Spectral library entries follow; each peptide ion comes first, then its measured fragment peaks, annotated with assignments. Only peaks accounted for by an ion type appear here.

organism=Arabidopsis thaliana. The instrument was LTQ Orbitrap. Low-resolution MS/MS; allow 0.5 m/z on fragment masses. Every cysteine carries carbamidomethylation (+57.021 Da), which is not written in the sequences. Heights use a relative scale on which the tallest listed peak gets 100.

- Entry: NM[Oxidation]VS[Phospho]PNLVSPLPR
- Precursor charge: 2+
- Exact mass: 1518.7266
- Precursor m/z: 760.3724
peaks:
361.18 = 7 (b3)
430.32 = 11 (b4-H3PO4)
482.45 = 37 (y4)
551.40 = 14 (y5-H2O)
569.44 = 100 (y5)
570.56 = 28 (y5 iso1)
668.50 = 21 (y6)
703.71 = 14 (y12²⁺)
853.46 = 53 (b8-H3PO4)
934.51 = 12 (b8-NH3)
992.76 = 17 (y9)
1159.72 = 22 (y10)
Posterior probability: 0.99